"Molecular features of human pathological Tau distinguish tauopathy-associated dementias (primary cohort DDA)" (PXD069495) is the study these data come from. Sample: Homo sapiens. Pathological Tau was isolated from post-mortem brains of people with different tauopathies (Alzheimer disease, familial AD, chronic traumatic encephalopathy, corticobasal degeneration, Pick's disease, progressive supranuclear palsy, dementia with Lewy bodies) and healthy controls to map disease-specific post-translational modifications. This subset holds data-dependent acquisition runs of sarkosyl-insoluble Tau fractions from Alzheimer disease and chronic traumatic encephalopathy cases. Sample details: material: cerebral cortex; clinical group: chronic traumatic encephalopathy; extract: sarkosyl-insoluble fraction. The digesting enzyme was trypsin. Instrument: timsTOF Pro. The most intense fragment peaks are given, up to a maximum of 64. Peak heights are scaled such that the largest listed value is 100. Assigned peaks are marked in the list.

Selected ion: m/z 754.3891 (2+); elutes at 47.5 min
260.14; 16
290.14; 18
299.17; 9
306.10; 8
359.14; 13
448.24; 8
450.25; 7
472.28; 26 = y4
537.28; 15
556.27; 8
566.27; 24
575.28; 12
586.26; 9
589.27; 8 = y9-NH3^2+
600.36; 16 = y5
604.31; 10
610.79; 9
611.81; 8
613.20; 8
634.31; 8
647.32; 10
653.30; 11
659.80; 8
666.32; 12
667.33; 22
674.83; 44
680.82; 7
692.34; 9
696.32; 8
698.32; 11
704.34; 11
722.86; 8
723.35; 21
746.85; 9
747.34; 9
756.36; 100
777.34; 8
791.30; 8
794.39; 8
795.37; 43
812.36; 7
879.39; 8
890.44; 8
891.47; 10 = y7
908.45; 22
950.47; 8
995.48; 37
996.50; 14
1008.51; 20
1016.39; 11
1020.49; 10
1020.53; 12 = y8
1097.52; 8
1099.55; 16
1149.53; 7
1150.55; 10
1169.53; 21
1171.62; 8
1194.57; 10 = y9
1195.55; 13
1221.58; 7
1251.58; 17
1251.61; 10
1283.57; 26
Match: TVLC(+71.04)EQYQPSLR (0.80) / none of these (0.20)